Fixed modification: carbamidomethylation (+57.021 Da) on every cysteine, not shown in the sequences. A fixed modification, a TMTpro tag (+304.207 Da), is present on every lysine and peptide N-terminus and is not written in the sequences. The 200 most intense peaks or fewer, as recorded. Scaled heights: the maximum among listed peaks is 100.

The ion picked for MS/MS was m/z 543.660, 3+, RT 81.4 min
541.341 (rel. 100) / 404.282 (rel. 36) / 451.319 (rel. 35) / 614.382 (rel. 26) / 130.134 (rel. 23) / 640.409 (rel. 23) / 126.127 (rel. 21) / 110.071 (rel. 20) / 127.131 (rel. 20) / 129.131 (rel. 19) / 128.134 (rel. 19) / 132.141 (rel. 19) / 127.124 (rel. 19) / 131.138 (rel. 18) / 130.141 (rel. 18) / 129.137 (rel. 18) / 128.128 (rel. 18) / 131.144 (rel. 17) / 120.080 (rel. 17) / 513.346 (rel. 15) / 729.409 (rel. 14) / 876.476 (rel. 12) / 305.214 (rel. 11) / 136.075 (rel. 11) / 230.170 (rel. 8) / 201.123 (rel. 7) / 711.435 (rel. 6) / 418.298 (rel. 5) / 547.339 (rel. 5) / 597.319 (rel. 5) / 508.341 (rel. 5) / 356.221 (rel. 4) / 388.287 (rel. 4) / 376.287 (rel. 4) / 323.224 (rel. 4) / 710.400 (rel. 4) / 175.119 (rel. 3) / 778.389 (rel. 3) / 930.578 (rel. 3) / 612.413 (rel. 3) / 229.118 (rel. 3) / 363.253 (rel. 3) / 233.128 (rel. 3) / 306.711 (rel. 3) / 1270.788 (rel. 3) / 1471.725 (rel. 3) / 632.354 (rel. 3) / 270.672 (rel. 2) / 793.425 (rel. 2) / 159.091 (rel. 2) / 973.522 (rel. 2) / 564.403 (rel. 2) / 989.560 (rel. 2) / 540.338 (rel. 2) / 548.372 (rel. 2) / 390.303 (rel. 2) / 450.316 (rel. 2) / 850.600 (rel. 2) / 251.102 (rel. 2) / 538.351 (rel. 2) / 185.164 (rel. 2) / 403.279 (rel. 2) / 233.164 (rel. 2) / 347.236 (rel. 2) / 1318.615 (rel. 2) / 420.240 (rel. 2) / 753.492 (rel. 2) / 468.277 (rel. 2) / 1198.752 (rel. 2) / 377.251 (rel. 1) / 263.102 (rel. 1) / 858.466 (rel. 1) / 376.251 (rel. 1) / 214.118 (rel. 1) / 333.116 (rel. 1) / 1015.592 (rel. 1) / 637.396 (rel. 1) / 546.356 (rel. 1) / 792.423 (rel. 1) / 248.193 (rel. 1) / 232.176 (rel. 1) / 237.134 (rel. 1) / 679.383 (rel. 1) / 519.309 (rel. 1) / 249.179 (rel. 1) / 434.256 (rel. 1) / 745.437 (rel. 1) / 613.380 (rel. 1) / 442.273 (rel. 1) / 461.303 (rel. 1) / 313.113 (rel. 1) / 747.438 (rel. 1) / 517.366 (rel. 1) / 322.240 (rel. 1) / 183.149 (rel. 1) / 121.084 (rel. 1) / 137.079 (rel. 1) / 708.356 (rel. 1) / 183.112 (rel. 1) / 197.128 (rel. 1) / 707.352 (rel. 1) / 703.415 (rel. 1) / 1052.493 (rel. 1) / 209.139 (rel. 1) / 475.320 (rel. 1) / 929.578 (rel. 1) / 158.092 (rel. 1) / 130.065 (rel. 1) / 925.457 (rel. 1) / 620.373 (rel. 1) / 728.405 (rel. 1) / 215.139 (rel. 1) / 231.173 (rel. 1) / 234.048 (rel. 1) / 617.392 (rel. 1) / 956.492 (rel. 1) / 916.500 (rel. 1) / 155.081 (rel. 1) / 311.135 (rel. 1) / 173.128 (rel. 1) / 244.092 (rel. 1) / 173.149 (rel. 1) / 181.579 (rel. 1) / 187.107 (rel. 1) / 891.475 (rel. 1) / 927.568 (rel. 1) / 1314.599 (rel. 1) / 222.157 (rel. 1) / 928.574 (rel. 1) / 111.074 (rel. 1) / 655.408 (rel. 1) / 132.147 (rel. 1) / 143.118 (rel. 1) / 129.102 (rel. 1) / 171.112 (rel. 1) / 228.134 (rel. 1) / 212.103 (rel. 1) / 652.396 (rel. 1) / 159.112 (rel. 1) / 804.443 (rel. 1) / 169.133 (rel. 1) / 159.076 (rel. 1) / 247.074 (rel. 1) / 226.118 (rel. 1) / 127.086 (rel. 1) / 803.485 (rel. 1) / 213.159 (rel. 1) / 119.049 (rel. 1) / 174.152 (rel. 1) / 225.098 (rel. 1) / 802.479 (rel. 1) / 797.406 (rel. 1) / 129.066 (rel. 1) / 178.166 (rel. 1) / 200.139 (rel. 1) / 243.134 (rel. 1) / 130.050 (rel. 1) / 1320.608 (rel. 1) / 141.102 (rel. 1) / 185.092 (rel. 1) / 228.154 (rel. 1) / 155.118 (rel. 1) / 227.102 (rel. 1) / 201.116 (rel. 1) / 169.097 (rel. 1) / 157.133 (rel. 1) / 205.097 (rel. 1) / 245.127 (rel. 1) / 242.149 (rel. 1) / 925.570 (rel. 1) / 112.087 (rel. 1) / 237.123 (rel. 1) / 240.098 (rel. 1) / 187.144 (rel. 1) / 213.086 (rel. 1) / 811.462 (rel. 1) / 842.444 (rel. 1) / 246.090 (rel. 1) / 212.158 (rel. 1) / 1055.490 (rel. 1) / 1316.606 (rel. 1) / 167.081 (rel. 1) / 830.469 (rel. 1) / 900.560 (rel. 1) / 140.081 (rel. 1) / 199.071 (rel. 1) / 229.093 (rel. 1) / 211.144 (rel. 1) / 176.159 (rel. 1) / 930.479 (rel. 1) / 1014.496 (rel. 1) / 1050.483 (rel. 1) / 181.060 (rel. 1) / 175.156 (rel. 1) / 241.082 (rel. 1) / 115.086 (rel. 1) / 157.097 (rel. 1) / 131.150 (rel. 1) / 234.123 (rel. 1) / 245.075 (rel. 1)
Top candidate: VHVIFN(+0.98)YK - 99%
Mods: deamidation on N6
Monoisotopic mass: 1627.9583 Da
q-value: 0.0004
Species: Mus musculus
Observed mass: 1627.958 Da
Residues whose order the peaks leave open: none
Explained peaks: b2 (541.341), b1 (404.282), y1 (451.319), y2 (614.382), tag reporter (130.134), b3 (640.409), tag reporter (126.127), Imm-H (110.071), tag reporter (127.131), tag reporter (129.131), tag reporter (128.134), tag reporter (132.141), tag reporter (127.124), tag reporter (131.138), tag reporter (130.141), tag reporter (129.137), tag reporter (128.128), tag reporter (131.144), Imm-F (120.080), a2 (513.346), y3 (729.409), y4 (876.476), whole tag (305.214), Imm-Y (136.075), a1 (376.287), a3 (612.413), y5 (989.560), VI-CO internal (185.164), b4 (753.492), b4(2+) (377.251), FN(+0.98) internal (263.102), y4-H2O (858.466), b6 (1015.592), HV internal (237.134), Imm-F+i (121.084), Imm-Y+i (137.079), HV-CO internal (209.139), Imm-H+i (111.074), tag reporter (132.147), VI internal (213.159), b5 (900.560), tag reporter (131.150)

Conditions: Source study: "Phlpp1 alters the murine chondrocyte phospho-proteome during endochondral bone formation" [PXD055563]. The sample originates from Mus musculus. Conditions of this sample: material: chondrocytes; extract: total protein (unenriched); fraction: 03. Protein digestion was performed with trypsin. The measurements were made on Orbitrap Fusion Lumos.